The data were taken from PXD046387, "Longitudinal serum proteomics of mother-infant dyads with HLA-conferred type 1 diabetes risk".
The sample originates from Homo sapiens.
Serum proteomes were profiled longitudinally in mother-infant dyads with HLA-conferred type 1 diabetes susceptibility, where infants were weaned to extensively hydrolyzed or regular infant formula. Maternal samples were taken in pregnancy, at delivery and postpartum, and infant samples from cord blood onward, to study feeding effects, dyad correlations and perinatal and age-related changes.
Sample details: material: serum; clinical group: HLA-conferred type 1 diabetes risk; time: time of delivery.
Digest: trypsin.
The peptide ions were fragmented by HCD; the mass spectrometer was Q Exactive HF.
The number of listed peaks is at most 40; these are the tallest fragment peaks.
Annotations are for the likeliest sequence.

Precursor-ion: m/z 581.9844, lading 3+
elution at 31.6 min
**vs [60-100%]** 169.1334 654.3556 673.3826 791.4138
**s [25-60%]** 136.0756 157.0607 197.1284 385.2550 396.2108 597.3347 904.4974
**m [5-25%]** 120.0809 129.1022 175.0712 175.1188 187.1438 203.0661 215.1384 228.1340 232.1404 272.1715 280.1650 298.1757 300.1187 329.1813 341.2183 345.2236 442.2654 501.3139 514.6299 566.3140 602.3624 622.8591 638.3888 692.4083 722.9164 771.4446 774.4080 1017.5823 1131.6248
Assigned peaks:
175.1188	y1+ +R
272.1715	y2+ +P
385.2550	y3+ +L
597.3347	y5+ +PD
654.3556	y6+ +G
791.4138	y7+ +H
396.2108	y7++
904.4974	y8+ +L
1017.5823	y9+ +L
1131.6248	y10+ +N
566.3140	y10++
622.8591	y11++ +L
673.3826	y12++ +T
722.9164	y13++ +V
771.4446	y14++ +P
514.6299	y14+++
203.0661	b2+ +SD
300.1187	b3+ +P
175.0712	a2+
169.1334	int PV-CO
187.1438	int TL-CO
197.1284	int PV
215.1384	int TL
228.1340	int LN
280.1650	int PVT-H2O
298.1757	int PVT
329.1813	int TLN
341.2183	int LNL
442.2654	int TLNL
638.3888	int PVTLNL
Match: SDPVTLNLLHGPDLPR
P(correct): 0.99
Alternative assignments: none found
Modifications: none | Chemical formula: C77H126N22O24 | Calculated mass: 1742.9315 Da | Intensity explained: 83% | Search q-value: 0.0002 | Neutral mass: 1742.931 Da